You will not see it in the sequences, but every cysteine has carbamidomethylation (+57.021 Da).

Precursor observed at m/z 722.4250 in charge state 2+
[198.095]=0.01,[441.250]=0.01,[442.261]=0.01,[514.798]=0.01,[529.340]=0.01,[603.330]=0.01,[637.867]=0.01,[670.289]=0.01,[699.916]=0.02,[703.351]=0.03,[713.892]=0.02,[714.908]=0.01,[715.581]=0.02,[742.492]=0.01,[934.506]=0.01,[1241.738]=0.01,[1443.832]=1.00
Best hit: IGNRFDLVLVAAR
Confidence: good, 90%
Chemical formula: C65H110N20O17
Error: -0.2 ppm
Intensity explained: 5%
Cleavages seen: 4 of 12
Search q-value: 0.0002
Protein match: DNA-directed RNA polymerase subunit omega (rpoZ, P0A802)
Organism: Escherichia coli
Labelled peaks: 441.250 = b4 | 514.798 = b9++ | 529.340 = y5 | 703.351 = b6

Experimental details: Organism: Escherichia coli. Sample details: run type: fraction series; extract: tryptic digest, SCX StageTip fractionation; fraction: SCX fraction 2. The proteins were cleaved with trypsin. Spectra from timsTOF Pro.